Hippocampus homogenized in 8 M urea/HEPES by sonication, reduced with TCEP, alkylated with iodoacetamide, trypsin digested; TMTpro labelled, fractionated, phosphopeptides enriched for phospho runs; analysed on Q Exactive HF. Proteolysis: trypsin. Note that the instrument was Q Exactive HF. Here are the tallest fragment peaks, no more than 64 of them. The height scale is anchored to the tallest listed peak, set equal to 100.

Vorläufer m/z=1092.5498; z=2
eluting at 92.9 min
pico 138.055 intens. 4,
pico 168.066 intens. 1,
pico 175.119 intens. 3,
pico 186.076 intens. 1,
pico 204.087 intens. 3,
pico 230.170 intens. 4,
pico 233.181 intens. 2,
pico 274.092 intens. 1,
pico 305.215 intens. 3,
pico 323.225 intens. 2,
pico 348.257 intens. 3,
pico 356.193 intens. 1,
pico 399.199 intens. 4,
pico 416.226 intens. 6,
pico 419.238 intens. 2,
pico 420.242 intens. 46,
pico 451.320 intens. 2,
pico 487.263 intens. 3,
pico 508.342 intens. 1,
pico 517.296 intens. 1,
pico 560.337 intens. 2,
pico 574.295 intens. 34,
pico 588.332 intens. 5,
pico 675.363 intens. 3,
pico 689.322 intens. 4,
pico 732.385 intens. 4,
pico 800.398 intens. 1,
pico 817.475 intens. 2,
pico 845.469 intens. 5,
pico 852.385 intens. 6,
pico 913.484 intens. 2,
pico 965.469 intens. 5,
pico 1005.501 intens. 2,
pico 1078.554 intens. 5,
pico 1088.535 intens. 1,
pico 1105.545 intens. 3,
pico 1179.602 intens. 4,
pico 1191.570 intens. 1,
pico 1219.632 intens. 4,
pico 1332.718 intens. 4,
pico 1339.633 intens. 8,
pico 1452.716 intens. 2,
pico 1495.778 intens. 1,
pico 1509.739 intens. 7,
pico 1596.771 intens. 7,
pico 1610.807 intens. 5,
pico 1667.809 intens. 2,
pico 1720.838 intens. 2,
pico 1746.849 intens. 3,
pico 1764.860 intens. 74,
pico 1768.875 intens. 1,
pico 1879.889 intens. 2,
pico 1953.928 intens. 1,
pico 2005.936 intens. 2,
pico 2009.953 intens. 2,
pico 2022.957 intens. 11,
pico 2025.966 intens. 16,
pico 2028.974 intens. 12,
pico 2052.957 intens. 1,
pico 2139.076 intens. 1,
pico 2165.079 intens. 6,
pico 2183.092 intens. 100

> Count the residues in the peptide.
The peptide has 18 residues.

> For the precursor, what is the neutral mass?
2183.085 Da. Working: subtract the proton mass 1.00728 from the m/z, then multiply by 2.

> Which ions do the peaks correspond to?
[(175.119, "y1 +R"), (416.226, "y4 +PSG"), (487.263, "y5 +A"), (574.295, "y6 +S"), (689.322, "y7 +D"), (852.385, "y8 +Y"), (965.469, "y9 +L"), (1078.554, "y10 +L"), (1179.602, "y11 +T"), (1339.633, "y12 +C[Carbamidomethyl]"), (1452.716, "y13 +I"), (1509.739, "y14 +G"), (1596.771, "y15 +S"), (1667.809, "y16 +A"), (1764.860, "y17 +P"), (420.242, "b1 +[TMTpro]-D"), (517.296, "b2 +P"), (588.332, "b3 +A"), (675.363, "b4 +S"), (732.385, "b5 +G"), (845.469, "b6 +I"), (1005.501, "b7 +C[Carbamidomethyl]"), (1219.632, "b9 +TL"), (1332.718, "b10 +L"), (1495.778, "b11 +Y"), (1610.807, "b12 +D"), (1768.875, "b14 +SA"), (399.199, "y4-NH3"), (1746.849, "y17-H2O"), (1088.535, "b8-H2O"), (560.337, "a3"), (817.475, "a6"), (305.215, "whole tag")]

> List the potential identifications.
[TMTpro]-DPASGIC[Carbamidomethyl]TLLYDSAPSGR
Probability correct: 0.99

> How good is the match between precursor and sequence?
By calculation the m/z is 1092.5499, which means an error of -0.1 ppm.

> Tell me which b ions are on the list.
b1, b2, b3, b4, b5, b6, b7, b9, b10, b11, b12 and b14.

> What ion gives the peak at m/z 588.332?
That's b3 at m/z 588.332, in other words the first 3 residues (DPA), charge 1+.